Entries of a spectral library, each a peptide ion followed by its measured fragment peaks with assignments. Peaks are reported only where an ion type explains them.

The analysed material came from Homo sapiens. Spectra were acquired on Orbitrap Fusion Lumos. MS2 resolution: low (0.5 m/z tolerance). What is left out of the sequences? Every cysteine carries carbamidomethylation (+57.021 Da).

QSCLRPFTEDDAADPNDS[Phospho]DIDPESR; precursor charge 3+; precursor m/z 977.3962
175.1 83 "y1"; 262.2 191 "y2"; 488.3 999 "y4"; 603.3 272 "y5"; 628.3 76 "b5-NH3"
645.3 154 "b5"; 662.8 389 "y11(2+)"; 675.3 86 "b11(2+)"; 716.4 117 "y6"; 720.6 58 "y12(2+)"
794.8 117 "b14-H2O(2+)"; 831.5 86 "y7"; 872.5 100 "b7-NH3"; 889.6 55 "b7"; 906.6 60 "y16(2+)"
990.5 65 "b8"; 998.4 71 "y8"; 1015.5 128 "y9-H3PO4"; 1119.6 61 "b9"; 1129.6 84 "y10-H3PO4"
1226.6 128 "y11-H3PO4"; 1234.8 85 "b10"; 1324.7 120 "y11"; 1349.7 60 "b11"; 1606.8 88 "b14"
Confidence in the match: 99%